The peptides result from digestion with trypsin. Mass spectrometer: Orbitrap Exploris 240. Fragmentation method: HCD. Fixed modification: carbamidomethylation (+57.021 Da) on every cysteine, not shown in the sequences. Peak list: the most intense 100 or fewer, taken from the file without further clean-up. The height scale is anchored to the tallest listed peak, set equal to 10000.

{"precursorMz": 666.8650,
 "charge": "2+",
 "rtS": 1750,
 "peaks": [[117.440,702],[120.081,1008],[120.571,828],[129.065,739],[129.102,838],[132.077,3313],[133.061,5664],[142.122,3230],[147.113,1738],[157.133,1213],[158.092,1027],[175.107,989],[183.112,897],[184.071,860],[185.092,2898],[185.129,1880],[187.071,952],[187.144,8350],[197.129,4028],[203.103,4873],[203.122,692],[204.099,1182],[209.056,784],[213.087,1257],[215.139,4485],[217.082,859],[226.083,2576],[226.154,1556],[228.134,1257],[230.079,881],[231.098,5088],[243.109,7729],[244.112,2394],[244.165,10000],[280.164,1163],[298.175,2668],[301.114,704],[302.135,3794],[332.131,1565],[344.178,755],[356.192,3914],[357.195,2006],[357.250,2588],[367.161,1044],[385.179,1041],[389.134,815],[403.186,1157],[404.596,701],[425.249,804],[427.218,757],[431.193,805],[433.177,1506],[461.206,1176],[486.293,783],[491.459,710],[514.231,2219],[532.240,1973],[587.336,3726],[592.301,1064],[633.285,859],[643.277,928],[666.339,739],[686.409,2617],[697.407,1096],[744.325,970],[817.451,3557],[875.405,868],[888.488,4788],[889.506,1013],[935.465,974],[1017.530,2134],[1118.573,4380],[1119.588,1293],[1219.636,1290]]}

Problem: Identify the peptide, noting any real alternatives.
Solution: ITTEAMVTELPK
Posterior probability: 0.90
Next best: none

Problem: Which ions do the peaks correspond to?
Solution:
| m/z | ion |
|---|---|
| 129.10 | y1-H2O |
| 147.11 | y1 |
| 187.14 | a2 |
| 197.13 | b2-H2O |
| 215.14 | b2 |
| 226.15 | y2-H2O |
| 244.17 | y2 |
| 298.18 | b3-H2O |
| 302.14 | int(TEA) |
| 357.25 | y3 |
| 403.19 | int(TTEA) |
| 427.22 | b4-H2O |
| 431.19 | int(EAMV) |
| 433.18 | int(TEAM) |
| 461.21 | int(MVTE) |
| 486.29 | y4 |
| 587.34 | y5 |
| 686.41 | y6 |
| 817.45 | y7 |
| 888.49 | y8 |
| 1017.53 | y9 |
| 1118.57 | y10 |
| 1219.64 | y11 |

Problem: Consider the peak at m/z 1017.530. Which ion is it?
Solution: You are looking at y9 at m/z 1017.530, which corresponds to the last 9 residues (EAMVTELPK), charge 1+.

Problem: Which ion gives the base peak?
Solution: m/z 244.165, ion y2, the last 2 residues (PK), charge 1+.